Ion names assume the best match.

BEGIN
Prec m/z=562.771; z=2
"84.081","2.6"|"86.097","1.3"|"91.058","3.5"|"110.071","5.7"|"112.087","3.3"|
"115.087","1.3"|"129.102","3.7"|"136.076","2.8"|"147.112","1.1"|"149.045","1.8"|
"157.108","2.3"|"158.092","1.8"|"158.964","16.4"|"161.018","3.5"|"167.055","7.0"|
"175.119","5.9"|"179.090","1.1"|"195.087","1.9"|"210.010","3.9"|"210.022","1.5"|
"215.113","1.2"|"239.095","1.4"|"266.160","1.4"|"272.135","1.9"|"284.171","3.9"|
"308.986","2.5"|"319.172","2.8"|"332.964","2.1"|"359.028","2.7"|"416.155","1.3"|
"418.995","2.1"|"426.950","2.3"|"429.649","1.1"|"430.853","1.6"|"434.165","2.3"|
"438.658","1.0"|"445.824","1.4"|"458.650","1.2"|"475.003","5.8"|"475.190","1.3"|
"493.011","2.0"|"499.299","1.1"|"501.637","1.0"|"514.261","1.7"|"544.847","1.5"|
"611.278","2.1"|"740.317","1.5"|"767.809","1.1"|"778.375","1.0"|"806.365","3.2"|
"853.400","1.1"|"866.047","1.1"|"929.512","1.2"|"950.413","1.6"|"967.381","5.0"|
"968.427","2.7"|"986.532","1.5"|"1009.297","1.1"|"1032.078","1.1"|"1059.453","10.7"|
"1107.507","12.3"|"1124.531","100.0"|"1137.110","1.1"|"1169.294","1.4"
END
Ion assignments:
175.119,y1
319.172,y3
611.278,y5
740.317,y6
853.400,y7
968.427,y8
272.135,b2
514.261,b4
806.365,b6
950.413,b8
157.108,y1-H2O
158.092,y1-NH3
215.113,y2-NH3
778.375,a6
1124.531,parent
86.097,immonium L/I
112.087,immonium R-NH3
136.076,immonium Y
Proposed sequence: RDLEYESGR (prob. 90%)
PTMs: none | Molecular formula: C46H73N15O18 | Explained intensity: 51% | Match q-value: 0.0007 | Source protein: Uncharacterized protein (NCAV_1181, A0A2K5ARR9) | Position in protein: 48-56 | Measured neutral mass: 1123.527 Da | Order taken from the database: Y5-E6, S7-G8

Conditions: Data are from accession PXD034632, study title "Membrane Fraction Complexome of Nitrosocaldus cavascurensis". The sample is from Candidatus Nitrosocaldus cavascurensis. The sample: material: cell membrane fraction; medium: freshwater medium with 1 mM ammonium chloride and 1 mM pyruvate; setting: bioreactor batch culture at 68 °C, pH 7.0; extract: n-dodecyl-beta-D-maltoside solubilized membrane proteins, blue-native PAGE gel bands. Enzymatic digestion was performed using trypsin. Instrument: Q Exactive HF. Processing: isotope clusters collapsed and converted to charge 1; other peaks left as measured.